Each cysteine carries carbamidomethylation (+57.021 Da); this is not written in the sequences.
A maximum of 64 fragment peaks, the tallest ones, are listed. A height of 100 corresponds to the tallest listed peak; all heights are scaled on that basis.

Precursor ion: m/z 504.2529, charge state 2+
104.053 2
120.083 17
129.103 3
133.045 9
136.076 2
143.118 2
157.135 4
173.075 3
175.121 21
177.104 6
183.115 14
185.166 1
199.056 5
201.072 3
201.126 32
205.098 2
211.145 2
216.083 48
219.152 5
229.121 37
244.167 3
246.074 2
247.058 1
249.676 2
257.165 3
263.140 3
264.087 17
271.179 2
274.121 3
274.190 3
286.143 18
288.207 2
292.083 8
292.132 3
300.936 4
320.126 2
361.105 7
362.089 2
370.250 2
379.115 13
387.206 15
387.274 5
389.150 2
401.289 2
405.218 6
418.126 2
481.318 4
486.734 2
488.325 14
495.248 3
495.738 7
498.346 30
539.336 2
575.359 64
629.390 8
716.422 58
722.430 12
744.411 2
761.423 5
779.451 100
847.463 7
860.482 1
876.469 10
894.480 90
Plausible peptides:
  CMSMPLIR (0.99)
Formula: C41H74N12O11S3
Precursor error: +14.9 ppm
From protein: Arginine deiminase (arcA, A0AAW9JM70)
Residues: 400-407
Identified fragments: 175.121 = y1, 288.207 = y2, 401.289 = y3, 498.346 = y4, 249.676 = y4++, 629.390 = y5, 716.422 = y6, 847.463 = y7, 292.083 = b2, 379.115 = b3, 271.179 = y2-NH3, 481.318 = y4-NH3, 361.105 = b3-H2O, 133.045 = a1, 264.087 = a2, 495.248 = precursor-H2O++, 495.738 = precursor-NH3++, 104.053 = imm. M
Likely interfering peptide: IDGFSTLVR (2+), giving 229.121 = b2, 274.190 = y2, 286.143 = b3, 387.274 = y3, 488.325 = y4, 575.359 = y5, 722.430 = y6, 779.451 = y7, 894.480 = y8

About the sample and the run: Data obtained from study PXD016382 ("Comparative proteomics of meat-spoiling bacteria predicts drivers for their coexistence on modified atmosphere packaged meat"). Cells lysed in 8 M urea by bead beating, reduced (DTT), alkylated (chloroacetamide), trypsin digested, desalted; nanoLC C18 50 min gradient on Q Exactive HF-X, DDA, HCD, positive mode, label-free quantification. Sample conditions: material: bacterial cells; medium: meat simulation medium; time: exponential growth phase. Peptides were generated by digestion with trypsin. Recorded with HCD fragmentation (instrument: Q Exactive HF-X).